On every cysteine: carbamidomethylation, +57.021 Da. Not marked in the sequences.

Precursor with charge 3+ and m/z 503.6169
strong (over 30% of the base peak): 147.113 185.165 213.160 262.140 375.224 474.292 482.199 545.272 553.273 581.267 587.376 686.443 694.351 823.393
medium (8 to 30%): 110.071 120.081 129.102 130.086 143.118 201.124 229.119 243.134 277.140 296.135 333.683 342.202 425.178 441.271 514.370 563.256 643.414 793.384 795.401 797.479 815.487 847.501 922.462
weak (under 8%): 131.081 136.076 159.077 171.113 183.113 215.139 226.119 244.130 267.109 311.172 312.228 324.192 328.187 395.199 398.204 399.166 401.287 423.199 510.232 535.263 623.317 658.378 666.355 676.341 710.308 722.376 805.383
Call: ASHEGVLEVLVLDK
ID confidence: 99%
Other possibilities: none in contention
Formula: C67H113N17O22
Calculated mass: 1507.8246 Da
Bond coverage: 12 of 13
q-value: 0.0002
Peptide ends: one end was not made by the enzyme
Order taken from the database: A1-S2
Ions assigned: 110.07 = H immonium | 129.10 = y1-H2O | 130.09 = y1-NH3 | 131.08 = a2 | 147.11 = y1 | 159.08 = b2 | 185.17 = int. VL-CO | 201.12 = int. EV-CO | 213.16 = int. VL | 215.14 = int. LE-CO | 229.12 = int. EV | 243.13 = int. LE | 244.13 = y2-H2O | 262.14 = y2 | 267.11 = int. HE | 296.14 = b3 | 312.23 = int. VLV | 324.19 = int. VLE-H2O | 328.19 = int. VLD | 342.20 = int. VLE | 375.22 = y3 | 423.20 = int. HEGV | 425.18 = b4 | 441.27 = int. VLEV | 474.29 = y4 | 482.20 = b5 | 553.27 = a6 | 563.26 = b6-H2O | 581.27 = b6 | 587.38 = y5 | 666.36 = a7 | 676.34 = b7-H2O | 686.44 = y6 | 694.35 = b7 | 795.40 = a8 | 797.48 = y7-H2O | 805.38 = b8-H2O | 815.49 = y7 | 823.39 = b8 | 922.46 = b9

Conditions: Cleaved with trypsin. MS2 spectra: HCD, acquired on Orbitrap Exploris 480.